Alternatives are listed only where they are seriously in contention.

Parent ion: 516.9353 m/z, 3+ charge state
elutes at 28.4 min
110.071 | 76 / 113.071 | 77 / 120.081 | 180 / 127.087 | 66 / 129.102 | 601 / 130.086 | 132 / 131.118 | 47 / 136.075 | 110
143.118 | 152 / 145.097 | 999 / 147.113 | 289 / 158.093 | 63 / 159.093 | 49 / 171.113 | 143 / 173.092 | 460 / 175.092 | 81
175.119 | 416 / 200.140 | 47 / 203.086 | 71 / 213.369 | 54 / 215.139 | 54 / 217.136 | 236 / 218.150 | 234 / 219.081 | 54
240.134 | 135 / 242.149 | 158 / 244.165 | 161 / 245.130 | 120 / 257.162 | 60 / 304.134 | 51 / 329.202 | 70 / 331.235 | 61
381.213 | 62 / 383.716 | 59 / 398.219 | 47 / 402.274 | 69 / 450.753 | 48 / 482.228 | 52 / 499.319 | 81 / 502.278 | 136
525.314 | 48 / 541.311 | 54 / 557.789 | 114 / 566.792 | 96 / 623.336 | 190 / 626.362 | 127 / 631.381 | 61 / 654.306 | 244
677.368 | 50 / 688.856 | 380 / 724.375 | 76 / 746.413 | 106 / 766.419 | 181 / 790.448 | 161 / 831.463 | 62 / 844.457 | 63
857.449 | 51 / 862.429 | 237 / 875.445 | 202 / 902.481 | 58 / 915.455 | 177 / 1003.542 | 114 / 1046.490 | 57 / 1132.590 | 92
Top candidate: TAMLEKEDTQAIAK
ID confidence: almost certain, 99%
PTMs: none | Elemental formula: C65H113N17O24S | Calculated mass: 1547.7865 Da | Explained intensity: 55% | Bonds covered: 12 of 13 | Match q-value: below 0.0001 | Measured neutral mass: 1547.784 Da | Residues the ladder does not order: T9-Q10
Annotation: a2 145.10; y1-H2O 129.10; b2 173.09; y12(2+) 688.86; y1 147.11; internal-ML-CO 217.14; y2 218.15; y8 875.45; y11(2+) 623.34; y9(2+) 502.28; y1-NH3 130.09; internal-ML 245.13; y10-H2O(2+) 557.79; y9 1003.54; y7 746.41; y10(2+) 566.79; y10 1132.59; y13(2+) 724.38; internal-AM 203.09; y4 402.27; y6 631.38; y3 331.24; b3 304.13; y8-H2O 857.45; y2-H2O 200.14

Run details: Species sampled: Maribacter sp. MAR_2009_72. Sample conditions: strain: MAR_2009_72 (DSM 29384); material: cells; medium: HaHa_100V with 0.3 g/L casamino acids; treatment: galactose; dose: 2 g/L; time: harvest at OD600 0.25. For digestion, trypsin was used. For these measurements the instrument was Q Exactive HF and fragmentation was done by HCD.